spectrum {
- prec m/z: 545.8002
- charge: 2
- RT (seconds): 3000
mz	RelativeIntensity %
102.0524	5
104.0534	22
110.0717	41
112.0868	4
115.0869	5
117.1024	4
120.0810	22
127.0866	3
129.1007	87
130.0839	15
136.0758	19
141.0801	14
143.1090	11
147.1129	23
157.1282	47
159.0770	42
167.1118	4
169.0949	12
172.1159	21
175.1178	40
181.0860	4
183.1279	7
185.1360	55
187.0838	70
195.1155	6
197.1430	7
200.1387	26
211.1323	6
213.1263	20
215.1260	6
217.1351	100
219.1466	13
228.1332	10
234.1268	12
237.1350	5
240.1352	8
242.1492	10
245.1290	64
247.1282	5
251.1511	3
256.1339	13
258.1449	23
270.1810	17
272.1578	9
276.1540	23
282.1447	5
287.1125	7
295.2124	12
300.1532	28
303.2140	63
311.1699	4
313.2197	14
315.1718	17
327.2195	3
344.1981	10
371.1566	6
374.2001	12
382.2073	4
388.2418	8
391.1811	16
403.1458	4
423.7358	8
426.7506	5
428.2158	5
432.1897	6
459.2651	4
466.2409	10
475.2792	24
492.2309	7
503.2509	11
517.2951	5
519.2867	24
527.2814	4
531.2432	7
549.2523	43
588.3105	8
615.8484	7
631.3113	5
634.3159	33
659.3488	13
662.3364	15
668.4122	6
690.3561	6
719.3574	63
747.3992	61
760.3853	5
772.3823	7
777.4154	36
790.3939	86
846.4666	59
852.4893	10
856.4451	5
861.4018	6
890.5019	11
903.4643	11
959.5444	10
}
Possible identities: {"MLVLDTDKR": "99%"}
Mods: none; Share of listed intensity explained: 28%; Bonds covered: 7 of 8; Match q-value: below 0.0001; Source protein: mitogen-activated protein kinase (MAPK14, A0A3Q2U670); Taxon: Gallus gallus; Observed mass: 1089.586 Da
What each peak is: 104.0534: imm M, 112.0868: imm R-NH3, 175.1178: y1, 217.1351: a2, 245.1290: b2, 303.2140: y2, 344.1981: b3, 374.2001: y6++, 423.7358: y7++, 519.2867: y4, 634.3159: y5, 747.3992: y6, 846.4666: y7, 959.5444: y8
Likely also present: DAIAGIGTDEK, charge 2, m/z 545.27; its peaks: 147.1129: y1, 276.1540: y2, 300.1532: b3, 391.1811: y3, 492.2309: y4, 549.2523: y5, 662.3364: y6, 719.3574: y7, 790.3939: y8

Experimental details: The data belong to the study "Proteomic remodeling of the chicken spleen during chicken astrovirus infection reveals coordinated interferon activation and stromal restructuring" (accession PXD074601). Sample source (organism): Gallus gallus. The sample: strain: specific-pathogen-free White Leghorn; material: spleen; time: 4 days post-infection. Protease for the digest: trypsin. The measurements were made on Q Exactive.